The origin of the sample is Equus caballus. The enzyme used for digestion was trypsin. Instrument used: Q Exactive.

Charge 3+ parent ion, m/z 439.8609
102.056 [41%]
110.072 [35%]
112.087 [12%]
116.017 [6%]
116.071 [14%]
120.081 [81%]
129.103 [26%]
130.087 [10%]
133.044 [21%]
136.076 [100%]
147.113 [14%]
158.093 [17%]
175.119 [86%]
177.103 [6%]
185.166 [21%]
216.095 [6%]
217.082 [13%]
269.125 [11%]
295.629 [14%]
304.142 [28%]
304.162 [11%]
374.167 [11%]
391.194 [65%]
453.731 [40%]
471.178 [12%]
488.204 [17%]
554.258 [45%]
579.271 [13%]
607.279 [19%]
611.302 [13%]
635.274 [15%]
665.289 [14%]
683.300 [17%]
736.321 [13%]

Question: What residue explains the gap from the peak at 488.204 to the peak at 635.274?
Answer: A gap of 147.070 fits phenylalanine (F), residue mass 147.068.

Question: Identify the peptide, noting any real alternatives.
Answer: C[+57.0215]NRGFEYSER
Match probability: 99%

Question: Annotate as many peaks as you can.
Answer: [(136.076, "imm(Y)"), (175.119, "y1"), (120.081, "imm(F)"), (391.194, "y3"), (554.258, "y4"), (102.056, "imm(E)"), (133.044, "a1"), (607.279, "a5"), (158.093, "y1-17"), (488.204, "b4"), (683.300, "y5"), (635.274, "b5"), (665.289, "y5-18"), (217.082, "int SE"), (579.271, "y9^2"), (471.178, "b4-17"), (112.087, "imm(R-17)"), (374.167, "y3-17"), (304.162, "y2"), (216.095, "b3^2")]